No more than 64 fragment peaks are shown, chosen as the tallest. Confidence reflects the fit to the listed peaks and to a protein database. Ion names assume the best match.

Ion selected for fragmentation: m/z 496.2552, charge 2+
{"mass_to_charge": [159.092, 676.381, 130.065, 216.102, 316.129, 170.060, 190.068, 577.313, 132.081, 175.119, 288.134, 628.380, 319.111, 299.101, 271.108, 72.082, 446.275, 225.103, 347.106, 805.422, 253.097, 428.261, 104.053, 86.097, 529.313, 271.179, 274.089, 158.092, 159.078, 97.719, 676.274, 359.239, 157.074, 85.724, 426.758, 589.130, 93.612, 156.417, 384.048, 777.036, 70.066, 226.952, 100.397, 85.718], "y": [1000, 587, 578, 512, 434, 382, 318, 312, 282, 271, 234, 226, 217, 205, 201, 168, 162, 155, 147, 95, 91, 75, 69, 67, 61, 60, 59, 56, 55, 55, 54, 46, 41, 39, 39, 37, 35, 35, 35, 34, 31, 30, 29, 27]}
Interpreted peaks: 175.119 = y1 +R, 359.239 = y3 +AL, 446.275 = y4 +S, 577.313 = y5 +M, 676.381 = y6 +V, 805.422 = y7 +E, 316.129 = b2 +WE, 158.092 = y1-NH3, 271.179 = y2-NH3, 428.261 = y4-H2O, 288.134 = a2, 159.078 = int(SA), 72.082 = imm V, 86.097 = imm L/I, 104.053 = imm M, 159.092 = imm W
Potential peptides: {"WEVMSALR": 0.99}
Elemental formula: C44H70N12O12S
Mass error: +0.2 ppm
Cleavages seen: 6 of 7
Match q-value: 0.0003
Residues the ladder does not order: A6-L7

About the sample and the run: Sample origin: Chlamydomonas reinhardtii. Methanol/ammonium acetate precipitation, DTT reduction, iodoacetamide alkylation, trypsin digestion; nanoLC (C18, 160 min gradient) on Q Exactive Plus, positive mode DDA, HCD top10. Proteins were subjected to digestion with trypsin.